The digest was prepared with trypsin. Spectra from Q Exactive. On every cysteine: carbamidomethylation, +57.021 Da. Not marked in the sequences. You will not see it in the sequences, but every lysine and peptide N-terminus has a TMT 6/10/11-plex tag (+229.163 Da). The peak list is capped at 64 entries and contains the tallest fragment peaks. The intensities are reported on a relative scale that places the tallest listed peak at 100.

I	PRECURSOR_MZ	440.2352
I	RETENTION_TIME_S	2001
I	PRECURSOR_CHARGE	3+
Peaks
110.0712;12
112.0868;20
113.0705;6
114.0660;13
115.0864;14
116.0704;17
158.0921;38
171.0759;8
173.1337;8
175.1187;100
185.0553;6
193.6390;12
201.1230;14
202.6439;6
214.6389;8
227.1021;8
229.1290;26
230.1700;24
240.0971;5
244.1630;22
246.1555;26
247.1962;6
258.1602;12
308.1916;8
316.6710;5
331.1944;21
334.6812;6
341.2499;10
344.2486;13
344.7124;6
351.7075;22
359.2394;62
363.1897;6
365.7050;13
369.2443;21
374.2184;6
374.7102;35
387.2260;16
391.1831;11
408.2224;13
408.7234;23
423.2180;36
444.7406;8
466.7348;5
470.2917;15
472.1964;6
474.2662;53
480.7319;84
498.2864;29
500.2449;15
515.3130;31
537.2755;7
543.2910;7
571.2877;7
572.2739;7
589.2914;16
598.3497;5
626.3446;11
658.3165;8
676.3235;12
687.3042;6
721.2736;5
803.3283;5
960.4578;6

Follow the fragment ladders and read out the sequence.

The precursor at m/z 440.2352, charge 3+, has a neutral mass of 1317.684 Da.

For the y series, read from the C-terminus and start from water plus a proton (19.018):
y1 175.1187: +156.1009 = R
y2 246.1555: +71.0368 = A
y3 359.2394: +113.0839 = L/I
y4 474.2662: +115.0268 = D
y5 589.2914: +115.0252 = maybe D
y6 676.3235: +87.0321 = S
How far from the last y ion to MH+? 642.37 = an unread stretch

b series, read from the N-terminus, starting from a proton (1.007):
b2 515.3130: +514.3057 = tentatively E + R, or V + W, after taking off the terminal +229.16, order unknown
b? 960.4578: +445.1448 = an unread stretch
Spacing between the final b ion and MH+ minus water: 340.22 = an unread stretch

Across the two ladders, b 515.3130 to the complement of y 676.3235: 128.06 = Q

These singly charged ions give only part of the sequence: [514.3057 Da]QS[115.0252 Da]DLAR. Each L may be isoleucine.

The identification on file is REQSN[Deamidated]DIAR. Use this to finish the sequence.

- [TMT6plex]-RE: calculated 514.307, observed 514.3057
- N[Deamidated]: calculated 115.027, observed 115.0252
Whole peptide: calculated 1317.684 Da, measured 1317.684.

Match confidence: 99%
Fragment ions:
mz,ion
175.1187,y1
480.7319,b6²⁺
359.2394,y3
474.2662,y4
158.0921,y1-NH3
423.2180,b5²⁺
515.3130,b2
498.2864,b2-NH3
246.1555,y2
229.1290,y2-NH3
230.1700,intact tag
112.0868,imm R-NH3
589.2914,y5
365.7050,b4²⁺
193.6390,b1²⁺
676.3235,y6
258.1602,b2²⁺
626.3446,b3-NH3
658.3165,y6-H2O
571.2877,y5-H2O
537.2755,b7²⁺
960.4578,b6